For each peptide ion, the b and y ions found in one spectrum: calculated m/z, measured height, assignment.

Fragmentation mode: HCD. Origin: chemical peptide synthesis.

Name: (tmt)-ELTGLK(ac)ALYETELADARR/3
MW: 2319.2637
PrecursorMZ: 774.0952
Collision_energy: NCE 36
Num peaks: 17
175.119 50 y1
201.632 100 y3^2
351.206 20 y6^2
359.213 15 b1
402.257 31 y3
457.281 58 b6^2
466.251 23 y8^2
472.297 23 b2
492.800 38 b7^2
573.345 21 b3
630.366 26 b4
668.846 13 y11^2
743.450 44 b5
913.556 56 b6
984.593 88 b7
1073.583 21 b17^2
1097.677 47 b8

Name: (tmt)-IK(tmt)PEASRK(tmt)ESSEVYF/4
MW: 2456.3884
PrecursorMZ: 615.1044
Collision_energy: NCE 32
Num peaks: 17
166.086 48 y1
329.150 36 y2
343.254 6 b1
350.760 21 b2^2
414.264 2 b7^3
463.807 9 b4^2
499.326 2 b5^2
576.364 3 b9^3
634.386 4 b11^3
677.400 100 b12^3
705.721 11 y14^3
710.423 83 b13^3
764.777 39 b14^3
766.401 7 y11^2
879.449 5 y13^2
1015.596 3 b12^2
1065.130 2 b13^2

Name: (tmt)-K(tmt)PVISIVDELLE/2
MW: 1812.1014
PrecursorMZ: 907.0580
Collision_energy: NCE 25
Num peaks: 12
261.145 4 y2
374.229 1 y3
548.878 4 b6^2
587.428 5 b1
598.413 9 b7^2
655.926 16 b8^2
720.447 65 b9^2
776.989 100 b10^2
833.531 47 b11^2
896.633 2 b4
1096.749 1 b6
1195.818 1 b7

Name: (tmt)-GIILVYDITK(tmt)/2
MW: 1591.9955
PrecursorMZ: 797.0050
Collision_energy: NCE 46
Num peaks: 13
287.192 80 b1
376.276 21 y1
400.276 100 b2
477.323 19 y2
513.360 79 b3
590.407 15 y3
626.444 45 b4
705.434 5 y4
725.512 11 b5
868.498 5 y5
888.576 1 b6
967.566 2 y6
1003.603 7 b7

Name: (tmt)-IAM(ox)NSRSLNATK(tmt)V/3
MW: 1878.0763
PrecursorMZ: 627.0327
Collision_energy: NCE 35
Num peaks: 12
343.254 100 b1
414.291 50 b2
459.755 33 b6^2
475.344 67 y2
559.348 33 y8^2
576.392 83 y3
602.864 17 y9^2
647.429 50 y4
659.886 33 y10^2
761.472 50 y5
768.922 33 y12^2
961.588 33 y7

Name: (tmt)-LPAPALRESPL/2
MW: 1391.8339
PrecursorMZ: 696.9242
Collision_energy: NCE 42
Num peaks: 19
229.155 37 y2
316.187 4 y3
343.254 100 b1
440.307 8 b2
441.756 4 y8^2
474.813 7 b7^2
511.344 29 b3
539.335 4 b8^2
582.851 2 b9^2
601.330 5 y5
608.397 1 b4
679.434 20 b5
714.414 4 y6
785.452 4 y7
792.518 5 b6
882.504 20 y8
953.541 8 y9
1050.594 96 y10
1164.694 4 b9

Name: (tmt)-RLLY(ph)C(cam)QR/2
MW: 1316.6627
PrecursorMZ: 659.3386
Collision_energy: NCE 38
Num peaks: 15
175.119 100 y1
303.178 14 y2
386.271 64 b1
428.238 11 b4^2
463.208 10 y3
499.355 10 b2
508.254 8 b5^2
572.283 30 b6^2
612.439 12 b3
706.238 10 y4
819.322 14 y5
855.469 3 b4
932.406 27 y6
1015.500 2 b5
1143.558 10 b6

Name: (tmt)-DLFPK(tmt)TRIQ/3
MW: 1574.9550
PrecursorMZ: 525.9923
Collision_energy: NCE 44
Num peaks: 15
147.076 25 y1
260.160 10 y2
345.197 100 b1
416.262 5 y3
458.281 86 b2
486.314 23 y6^2
517.309 7 y4
530.334 36 b5^2
559.848 13 y7^2
580.858 17 b6^2
605.350 53 b3
616.390 19 y8^2
702.402 8 b4
971.620 16 y6
1118.688 3 y7

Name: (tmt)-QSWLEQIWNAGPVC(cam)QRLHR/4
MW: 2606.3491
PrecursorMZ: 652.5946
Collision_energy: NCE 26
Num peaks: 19
175.119 22 y1
312.178 3 y2
358.229 5 b1
425.262 2 y3
445.261 9 b2
533.290 9 y8^2
561.801 33 y9^2
597.320 34 y10^2
631.340 38 b3
654.341 65 y11^2
744.424 40 b4
747.381 100 y12^2
803.923 22 y13^2
867.952 14 y14^2
869.452 2 y6
873.467 28 b5
932.473 7 y15^2
1001.525 46 b6
1114.609 17 b7

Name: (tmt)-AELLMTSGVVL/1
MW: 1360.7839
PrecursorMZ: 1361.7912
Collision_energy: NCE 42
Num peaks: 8
301.207 25 b1
430.250 100 b2
543.334 57 b3
656.418 31 b4
787.459 9 b5
888.506 3 b6
975.538 1 b7
1032.560 1 b8

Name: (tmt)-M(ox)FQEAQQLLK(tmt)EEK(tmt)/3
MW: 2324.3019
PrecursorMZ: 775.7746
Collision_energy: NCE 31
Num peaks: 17
376.276 100 y1
377.206 50 b1
496.313 50 y4^2
505.318 50 y2
552.855 50 y5^2
609.397 50 y6^2
634.361 75 y3
673.426 25 y7^2
737.456 25 y8^2
772.974 75 y9^2
781.375 25 b4
837.496 25 y10^2
846.481 50 b10^2
901.525 50 y11^2
911.003 50 b11^2
975.059 100 y12^2
1104.703 25 y5

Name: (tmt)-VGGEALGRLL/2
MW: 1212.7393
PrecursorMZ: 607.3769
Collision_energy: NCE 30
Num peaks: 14
132.102 5 y1
245.186 13 y2
329.239 45 b1
386.260 6 b2
458.309 7 y4
485.288 100 b8^2
541.830 28 b9^2
572.324 35 b4
642.430 28 y6
643.361 29 b5
756.445 22 b6
813.467 6 b7
828.494 7 y8
885.515 58 y9

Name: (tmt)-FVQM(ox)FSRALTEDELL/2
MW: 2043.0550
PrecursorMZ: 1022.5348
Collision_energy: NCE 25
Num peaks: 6
377.239 14 b1
476.307 29 b2
778.411 29 b11^2
835.924 100 b12^2
900.445 86 b13^2
956.987 100 b14^2